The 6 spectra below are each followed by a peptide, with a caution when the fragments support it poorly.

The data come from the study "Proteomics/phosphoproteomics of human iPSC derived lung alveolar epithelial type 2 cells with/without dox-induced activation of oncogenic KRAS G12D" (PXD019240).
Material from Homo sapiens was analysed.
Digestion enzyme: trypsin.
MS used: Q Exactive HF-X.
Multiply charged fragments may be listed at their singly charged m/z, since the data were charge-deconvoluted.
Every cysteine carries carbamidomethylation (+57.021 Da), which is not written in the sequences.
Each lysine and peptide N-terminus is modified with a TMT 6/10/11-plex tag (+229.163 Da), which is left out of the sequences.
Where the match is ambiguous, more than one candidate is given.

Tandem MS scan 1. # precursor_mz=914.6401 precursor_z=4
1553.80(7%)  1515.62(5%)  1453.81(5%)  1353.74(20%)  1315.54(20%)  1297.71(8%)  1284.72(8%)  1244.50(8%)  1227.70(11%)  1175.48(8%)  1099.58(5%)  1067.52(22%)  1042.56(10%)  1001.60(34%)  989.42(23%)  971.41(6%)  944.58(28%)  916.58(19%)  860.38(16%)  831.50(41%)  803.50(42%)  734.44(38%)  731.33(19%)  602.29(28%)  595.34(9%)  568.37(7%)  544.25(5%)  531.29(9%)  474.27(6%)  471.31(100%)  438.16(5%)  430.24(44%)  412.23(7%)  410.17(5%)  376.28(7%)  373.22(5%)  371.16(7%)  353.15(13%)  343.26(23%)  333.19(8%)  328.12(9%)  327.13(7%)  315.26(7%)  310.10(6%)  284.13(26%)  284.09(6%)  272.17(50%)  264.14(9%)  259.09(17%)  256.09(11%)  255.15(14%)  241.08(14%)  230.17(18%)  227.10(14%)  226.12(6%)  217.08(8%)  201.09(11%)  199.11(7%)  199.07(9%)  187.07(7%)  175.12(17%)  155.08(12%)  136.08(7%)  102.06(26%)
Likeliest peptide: LQPPS(+79.97)PLGPEGSVEESEAEAS(+79.97)GEEEEGDGTPR - 98%
Cleavages seen: 14 of 31; Protein: Helicase SRCAP (SRCAP, Q6ZRS2)
Fragment annotation:
- 175.12: y1
- 272.17: y2
- 373.22: y3
- 430.24: y4
- 602.29: y6
- 731.33: y7
- 860.38: y8
- 989.42: y9
- 1175.48: y11
- 343.26: b1
- 471.31: b2
- 568.37: b3
- 1042.56: b7
- 1099.58: b8
- 255.15: y2-NH3
- 412.23: y4-H2O
- 264.14: y5-H2O(2+)
- 971.41: y9-H2O
- 1244.50: y12-H3PO4
- 1315.54: y13-H3PO4
- 1515.62: y15-H3PO4
- 734.44: b5-H3PO4
- 831.50: b6-H3PO4
- 944.58: b7-H3PO4
- 1001.60: b8-H3PO4
- 1227.70: b10-H3PO4
- 1284.72: b11-H3PO4
- 315.26: a1
- 155.08: internal GP
- 187.07: internal EG
- 199.07: internal ES-H2O
- 199.11: internal TP
- 201.09: internal EA
- 217.08: internal ES
- 226.12: internal QP
- 227.10: internal PE
- 241.08: internal EE-H2O
- 259.09: internal EE
- 284.13: internal GPE
- 371.16: internal PEGS
- 102.06: Imm-E
- 230.17: whole tag

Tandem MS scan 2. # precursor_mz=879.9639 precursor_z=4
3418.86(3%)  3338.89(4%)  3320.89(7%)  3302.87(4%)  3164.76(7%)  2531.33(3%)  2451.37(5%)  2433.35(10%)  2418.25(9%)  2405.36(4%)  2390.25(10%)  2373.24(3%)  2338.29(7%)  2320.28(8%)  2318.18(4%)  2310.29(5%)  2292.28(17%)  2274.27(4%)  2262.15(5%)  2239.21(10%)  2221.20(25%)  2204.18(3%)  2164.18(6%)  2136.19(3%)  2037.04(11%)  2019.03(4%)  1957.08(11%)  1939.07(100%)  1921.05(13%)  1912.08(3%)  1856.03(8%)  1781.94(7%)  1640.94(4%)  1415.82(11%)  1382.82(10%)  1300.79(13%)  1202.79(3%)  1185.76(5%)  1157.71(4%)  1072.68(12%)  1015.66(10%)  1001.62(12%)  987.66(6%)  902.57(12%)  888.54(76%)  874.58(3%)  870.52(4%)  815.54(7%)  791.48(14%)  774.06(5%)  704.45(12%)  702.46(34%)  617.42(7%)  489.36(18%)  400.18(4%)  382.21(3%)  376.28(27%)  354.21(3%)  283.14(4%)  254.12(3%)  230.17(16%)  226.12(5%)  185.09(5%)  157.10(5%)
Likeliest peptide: KDLSLGLDDS(+79.97)RTNT(+79.97)PQGVLPSSQLK - 75% / KDLSLGLDDSRT(+79.97)NT(+79.97)PQGVLPSSQLK - 20%
Protein: Cyclin-dependent kinase 13 (CDK13, Q14004)
Fragment annotation (first sequence):
- 376.28: y1
- 489.36: y2
- 617.42: y3
- 704.45: y4
- 791.48: y5
- 888.54: y6
- 1001.62: y7
- 1157.71: y9
- 1382.82: y11
- 702.46: b2
- 815.54: b3
- 902.57: b4
- 1015.66: b5
- 1072.68: b6
- 1185.76: b7
- 1300.79: b8
- 1415.82: b9
- 870.52: y6-H2O
- 1640.94: b11-H3PO4
- 1856.03: b13-H3PO4
- 2037.04: b14-H3PO4
- 2262.15: b16-H3PO4
- 2418.25: b18-H3PO4
- 2531.33: b19-H3PO4
- 874.58: a4
- 987.66: a5
- 157.10: internal GV
- 185.09: internal PS
- 226.12: internal PQ
- 283.14: internal PQG
- 382.21: internal PQGV
- 400.18: internal PSSQ
- 230.17: whole tag

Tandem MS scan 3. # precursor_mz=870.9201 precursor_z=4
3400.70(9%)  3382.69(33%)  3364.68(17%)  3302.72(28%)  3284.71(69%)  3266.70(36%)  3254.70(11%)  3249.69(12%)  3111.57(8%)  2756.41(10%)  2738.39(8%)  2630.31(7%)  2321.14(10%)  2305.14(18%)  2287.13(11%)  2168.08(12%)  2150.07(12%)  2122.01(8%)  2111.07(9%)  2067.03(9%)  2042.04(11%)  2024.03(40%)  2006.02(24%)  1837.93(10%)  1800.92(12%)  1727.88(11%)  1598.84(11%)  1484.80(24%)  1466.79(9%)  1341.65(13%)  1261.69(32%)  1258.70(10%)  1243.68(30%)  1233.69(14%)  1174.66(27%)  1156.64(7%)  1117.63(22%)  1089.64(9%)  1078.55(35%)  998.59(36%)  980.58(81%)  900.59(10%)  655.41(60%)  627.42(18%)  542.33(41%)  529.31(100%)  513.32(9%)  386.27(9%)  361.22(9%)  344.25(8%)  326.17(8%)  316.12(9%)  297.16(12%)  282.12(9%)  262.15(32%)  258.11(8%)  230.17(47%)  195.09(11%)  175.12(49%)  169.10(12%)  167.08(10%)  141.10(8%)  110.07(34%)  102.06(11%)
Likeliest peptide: RSS(+79.97)LPLDHGSPAQENPESEKSS(+79.97)PAVSR - 45% / RS(+79.97)SLPLDHGSPAQENPESEKSS(+79.97)PAVSR - 25% / RSS(+79.97)LPLDHGSPAQENPES(+79.97)EKSSPAVSR - 10% / RSS(+79.97)LPLDHGSPAQENPESEKS(+79.97)SPAVSR - 10%
Protein: DENN domain-containing protein 4C (DENND4C, Q5VZ89)
Fragment annotation (first sequence):
- 175.12: y1
- 262.15: y2
- 361.22: y3
- 529.31: y5
- 2122.01: y17
- 386.27: b1
- 1078.55: b7
- 1258.70: y10-H3PO4
- 1484.80: y12-H3PO4
- 1598.84: y13-H3PO4
- 1727.88: y14-H3PO4
- 2024.03: y17-H3PO4
- 2111.07: y18-H3PO4
- 2168.08: y19-H3PO4
- 2305.14: y20-H3PO4
- 2630.31: y23-H3PO4
- 542.33: b3-H3PO4
- 655.41: b4-H3PO4
- 980.58: b7-H3PO4
- 1117.63: b8-H3PO4
- 1174.66: b9-H3PO4
- 1261.69: b10-H3PO4
- 1341.65: b10-H2O
- 1800.92: b15-H3PO4
- 141.10: internal PA-CO
- 169.10: internal PA
- 195.09: internal HG
- 258.11: internal QE
- 282.12: internal HGS
- 297.16: internal PAQ
- 326.17: internal PLD
- 102.06: Imm-E
- 110.07: Imm-H
- 230.17: whole tag

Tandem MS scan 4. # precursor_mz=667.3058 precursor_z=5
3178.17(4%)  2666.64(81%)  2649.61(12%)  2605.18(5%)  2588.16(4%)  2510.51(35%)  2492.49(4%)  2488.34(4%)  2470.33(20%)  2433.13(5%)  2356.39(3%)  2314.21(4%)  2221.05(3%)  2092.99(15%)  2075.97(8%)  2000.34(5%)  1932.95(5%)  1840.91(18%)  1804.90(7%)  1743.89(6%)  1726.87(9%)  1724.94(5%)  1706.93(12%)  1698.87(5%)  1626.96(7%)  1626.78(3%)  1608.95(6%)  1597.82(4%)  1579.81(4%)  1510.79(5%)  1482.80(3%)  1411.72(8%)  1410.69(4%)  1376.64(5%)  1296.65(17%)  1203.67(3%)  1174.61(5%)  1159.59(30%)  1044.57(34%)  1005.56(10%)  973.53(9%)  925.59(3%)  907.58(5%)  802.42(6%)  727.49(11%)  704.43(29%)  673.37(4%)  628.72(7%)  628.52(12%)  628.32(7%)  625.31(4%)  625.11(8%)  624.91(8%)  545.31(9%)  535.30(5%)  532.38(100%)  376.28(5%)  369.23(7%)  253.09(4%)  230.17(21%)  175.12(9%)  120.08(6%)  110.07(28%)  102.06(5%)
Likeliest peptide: SLDGAEFS(+79.97)RPAS(+79.97)VSENHDAGPDGDKR - 70% / SLDGAEFS(+79.97)RPASVS(+79.97)ENHDAGPDGDKR - 20% / SLDGAEFSRPAS(+79.97)VS(+79.97)ENHDAGPDGDKR - 5%
Protein: Band 4.1-like protein 1 (EPB41L1, Q9H4G0)
Fragment annotation (first sequence):
- 175.12: y1
- 532.38: y2
- 704.43: y4
- 973.53: y7
- 1044.57: y8
- 1159.59: y9
- 1296.65: y10
- 1410.69: y11
- 1626.78: y13
- 545.31: b3
- 673.37: b5
- 802.42: b6
- 2433.13: y20-H3PO4
- 1174.61: b9-H3PO4
- 253.09: internal HD
- 102.06: Imm-E
- 110.07: Imm-H
- 120.08: Imm-F
- 230.17: whole tag

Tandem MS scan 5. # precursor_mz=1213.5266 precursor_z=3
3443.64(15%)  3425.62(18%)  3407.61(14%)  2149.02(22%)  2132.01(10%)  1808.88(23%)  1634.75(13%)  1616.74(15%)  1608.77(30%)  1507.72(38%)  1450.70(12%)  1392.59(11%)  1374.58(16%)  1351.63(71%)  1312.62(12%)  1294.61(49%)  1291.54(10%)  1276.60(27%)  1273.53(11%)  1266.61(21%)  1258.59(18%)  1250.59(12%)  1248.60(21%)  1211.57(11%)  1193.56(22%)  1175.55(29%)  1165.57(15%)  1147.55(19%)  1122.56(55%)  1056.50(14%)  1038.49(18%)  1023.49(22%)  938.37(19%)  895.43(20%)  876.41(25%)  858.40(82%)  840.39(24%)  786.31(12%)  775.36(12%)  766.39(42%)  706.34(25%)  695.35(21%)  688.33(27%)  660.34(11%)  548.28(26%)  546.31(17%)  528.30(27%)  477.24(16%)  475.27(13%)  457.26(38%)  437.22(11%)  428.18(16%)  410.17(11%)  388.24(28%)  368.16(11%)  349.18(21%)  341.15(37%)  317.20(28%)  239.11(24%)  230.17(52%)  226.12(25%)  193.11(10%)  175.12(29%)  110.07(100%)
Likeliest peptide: SASACST(+79.97)PTHT(+79.97)PQDSLTGVGGDVQEAFAQSSR - 55% / SASACS(+79.97)TPTHT(+79.97)PQDSLTGVGGDVQEAFAQSSR - 40%
Protein: Dystrobrevin alpha (DTNA, Q9Y4J8)
Fragment annotation (first sequence):
- 175.12: y1
- 349.18: y3
- 477.24: y4
- 548.28: y5
- 695.35: y6
- 766.39: y7
- 895.43: y8
- 1023.49: y9
- 1122.56: y10
- 1294.61: y12
- 1351.63: y13
- 1450.70: y14
- 1507.72: y15
- 1608.77: y16
- 1808.88: y18
- 2149.02: y21
- 317.20: b1
- 388.24: b2
- 475.27: b3
- 546.31: b4
- 706.34: b5
- 1276.60: y12-H2O
- 2132.01: y21-NH3
- 457.26: b3-H2O
- 528.30: b4-H2O
- 688.33: b5-H2O
- 775.36: b6-H2O
- 876.41: b7-H3PO4
- 1211.57: b10-H3PO4
- 1291.54: b10-H2O
- 1392.59: b11-H3PO4
- 226.12: internal PQ
- 239.11: internal TH
- 341.15: internal PQD
- 428.18: internal PQDS
- 110.07: Imm-H
- 230.17: whole tag

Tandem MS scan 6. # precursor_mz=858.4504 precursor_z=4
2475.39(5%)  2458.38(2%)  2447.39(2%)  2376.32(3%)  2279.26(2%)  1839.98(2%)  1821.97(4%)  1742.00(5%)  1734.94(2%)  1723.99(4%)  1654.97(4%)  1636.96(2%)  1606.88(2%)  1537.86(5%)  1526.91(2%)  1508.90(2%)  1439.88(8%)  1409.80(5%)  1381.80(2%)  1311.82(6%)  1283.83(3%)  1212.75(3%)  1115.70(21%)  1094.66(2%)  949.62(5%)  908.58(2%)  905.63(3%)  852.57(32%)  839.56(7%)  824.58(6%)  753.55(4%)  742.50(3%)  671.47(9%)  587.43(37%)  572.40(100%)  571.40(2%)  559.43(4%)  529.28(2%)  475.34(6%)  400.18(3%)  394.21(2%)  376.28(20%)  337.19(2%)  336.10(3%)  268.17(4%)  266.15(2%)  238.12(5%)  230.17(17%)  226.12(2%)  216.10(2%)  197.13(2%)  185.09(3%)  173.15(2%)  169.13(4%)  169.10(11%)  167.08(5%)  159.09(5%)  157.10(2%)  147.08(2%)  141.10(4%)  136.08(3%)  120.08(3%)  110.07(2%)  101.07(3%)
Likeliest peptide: KPPAPPS(+79.97)PVQSQSPSTNWS(+79.97)PAVPVK - 95%
Cleavages seen: 12 of 24; Protein: Serine/arginine repetitive matrix protein 1 (SRRM1, Q8IYB3)
Fragment annotation:
- 376.28: y1
- 475.34: y2
- 572.40: y3
- 671.47: y4
- 742.50: y5
- 839.56: y6
- 587.43: b1
- 852.57: b4
- 949.62: b5
- 1409.80: b9
- 1537.86: b10
- 1839.98: b13
- 908.58: y7-H3PO4
- 1094.66: y8-H3PO4
- 1115.70: b7-H3PO4
- 1212.75: b8-H3PO4
- 1311.82: b9-H3PO4
- 1439.88: b10-H3PO4
- 1526.91: b11-H3PO4
- 1606.88: b11-H2O
- 1654.97: b12-H3PO4
- 1734.94: b12-H2O
- 1742.00: b13-H3PO4
- 1821.97: b13-H2O
- 559.43: a1
- 824.58: a4
- 1381.80: a9
- 141.10: internal PA-CO
- 157.10: internal SP-CO
- 167.08: internal SP-H2O
- 169.10: internal PA
- 169.13: internal PV-CO
- 185.09: internal SP
- 197.13: internal PV
- 216.10: internal QS
- 266.15: internal PPA
- 268.17: internal PAV
- 336.10: internal S(+79.97)PA
- 400.18: internal SQSP
- 101.07: Imm-Q
- 159.09: Imm-W
- 230.17: whole tag